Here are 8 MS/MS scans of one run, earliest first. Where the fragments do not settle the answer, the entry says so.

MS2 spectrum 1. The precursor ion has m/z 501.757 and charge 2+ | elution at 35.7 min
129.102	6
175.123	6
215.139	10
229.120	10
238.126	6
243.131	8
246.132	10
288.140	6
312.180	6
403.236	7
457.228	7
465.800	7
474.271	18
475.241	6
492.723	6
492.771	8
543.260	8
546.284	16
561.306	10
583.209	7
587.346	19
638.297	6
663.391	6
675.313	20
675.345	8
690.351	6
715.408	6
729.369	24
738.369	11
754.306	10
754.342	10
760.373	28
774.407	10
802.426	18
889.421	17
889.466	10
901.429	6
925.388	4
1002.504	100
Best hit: LDVEYAHR
Assignment confidence: 80%
Fragment ions:
y1: 175.123
b2: 229.120
y2: 312.180
b4: 457.228
y4: 546.284
y5: 675.313
y6: 774.407
y7: 889.421
parent: 1002.504

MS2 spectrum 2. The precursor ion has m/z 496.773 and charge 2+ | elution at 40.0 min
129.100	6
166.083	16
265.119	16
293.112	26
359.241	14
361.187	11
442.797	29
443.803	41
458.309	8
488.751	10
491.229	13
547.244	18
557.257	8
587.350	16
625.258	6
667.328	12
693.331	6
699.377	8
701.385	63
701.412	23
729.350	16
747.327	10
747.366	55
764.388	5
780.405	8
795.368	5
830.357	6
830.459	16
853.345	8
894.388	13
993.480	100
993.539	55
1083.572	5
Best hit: none found

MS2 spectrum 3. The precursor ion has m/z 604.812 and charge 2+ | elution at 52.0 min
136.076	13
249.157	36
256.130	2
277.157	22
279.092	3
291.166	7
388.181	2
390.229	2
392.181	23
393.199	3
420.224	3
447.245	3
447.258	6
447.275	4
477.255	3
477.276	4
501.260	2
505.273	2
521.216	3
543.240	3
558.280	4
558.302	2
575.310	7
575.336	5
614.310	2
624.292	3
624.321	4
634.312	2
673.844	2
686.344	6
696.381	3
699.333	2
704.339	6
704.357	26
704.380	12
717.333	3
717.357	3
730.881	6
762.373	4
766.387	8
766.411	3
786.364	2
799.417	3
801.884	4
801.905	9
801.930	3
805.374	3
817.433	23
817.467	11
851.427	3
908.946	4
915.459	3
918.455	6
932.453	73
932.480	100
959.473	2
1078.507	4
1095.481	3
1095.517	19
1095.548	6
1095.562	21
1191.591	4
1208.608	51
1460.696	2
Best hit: not identified

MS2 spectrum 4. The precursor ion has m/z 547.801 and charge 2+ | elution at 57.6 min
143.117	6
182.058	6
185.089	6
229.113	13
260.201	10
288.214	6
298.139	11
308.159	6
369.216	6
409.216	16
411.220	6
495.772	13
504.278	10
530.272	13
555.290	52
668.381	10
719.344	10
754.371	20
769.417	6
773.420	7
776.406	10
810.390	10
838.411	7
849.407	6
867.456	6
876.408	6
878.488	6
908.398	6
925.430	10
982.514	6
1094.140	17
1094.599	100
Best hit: unassigned

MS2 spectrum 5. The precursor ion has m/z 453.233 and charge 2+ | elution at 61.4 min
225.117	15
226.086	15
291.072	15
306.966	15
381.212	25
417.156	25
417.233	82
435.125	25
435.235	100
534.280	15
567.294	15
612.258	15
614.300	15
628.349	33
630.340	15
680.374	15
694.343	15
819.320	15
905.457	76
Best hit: no confident match

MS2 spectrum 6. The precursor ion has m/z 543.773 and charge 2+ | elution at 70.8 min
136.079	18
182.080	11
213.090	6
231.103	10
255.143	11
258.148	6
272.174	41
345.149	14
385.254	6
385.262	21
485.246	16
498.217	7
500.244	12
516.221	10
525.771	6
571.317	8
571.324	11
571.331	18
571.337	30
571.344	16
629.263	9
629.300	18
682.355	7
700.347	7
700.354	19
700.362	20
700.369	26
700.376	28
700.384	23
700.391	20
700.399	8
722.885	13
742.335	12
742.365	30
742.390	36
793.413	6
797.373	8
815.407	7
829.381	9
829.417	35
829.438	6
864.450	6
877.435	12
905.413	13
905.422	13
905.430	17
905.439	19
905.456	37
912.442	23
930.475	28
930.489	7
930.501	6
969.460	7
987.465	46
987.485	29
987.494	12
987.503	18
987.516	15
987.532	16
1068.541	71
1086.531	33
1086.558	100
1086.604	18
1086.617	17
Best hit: unknown

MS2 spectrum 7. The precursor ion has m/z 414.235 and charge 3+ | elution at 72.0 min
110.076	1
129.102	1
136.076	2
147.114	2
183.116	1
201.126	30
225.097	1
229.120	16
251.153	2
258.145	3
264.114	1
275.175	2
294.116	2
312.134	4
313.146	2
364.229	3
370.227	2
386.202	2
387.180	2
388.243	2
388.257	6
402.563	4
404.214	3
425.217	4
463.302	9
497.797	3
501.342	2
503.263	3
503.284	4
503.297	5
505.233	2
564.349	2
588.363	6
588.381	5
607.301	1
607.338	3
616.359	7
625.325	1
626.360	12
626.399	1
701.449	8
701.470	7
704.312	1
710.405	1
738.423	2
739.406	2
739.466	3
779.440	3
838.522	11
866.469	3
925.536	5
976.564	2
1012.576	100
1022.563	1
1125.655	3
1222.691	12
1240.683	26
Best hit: unassigned

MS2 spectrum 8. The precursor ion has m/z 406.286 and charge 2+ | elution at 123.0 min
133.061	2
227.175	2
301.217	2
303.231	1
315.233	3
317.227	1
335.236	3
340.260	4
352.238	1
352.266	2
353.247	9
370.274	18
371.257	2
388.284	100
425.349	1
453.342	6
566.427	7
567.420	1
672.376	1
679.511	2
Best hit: LLIILLGG
Assignment confidence: 85%
Fragment ions:
y2: 133.061
b2: 227.175
b3: 340.260
a4: 425.349
b4: 453.342
b5: 566.427
b6: 679.511

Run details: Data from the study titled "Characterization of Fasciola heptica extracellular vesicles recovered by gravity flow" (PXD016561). The origin of the sample is Fasciola hepatica. The study characterises the protein cargo of extracellular vesicles released in vitro by adult Fasciola hepatica and isolated by a gravity flow dialysis method, comparing it with vesicles from differential centrifugation, and tests their immunomodulatory effects on murine dendritic cells. The deposited data are a shotgun proteomics identification of the gravity-flow vesicles. The proteins underwent trypsin digestion.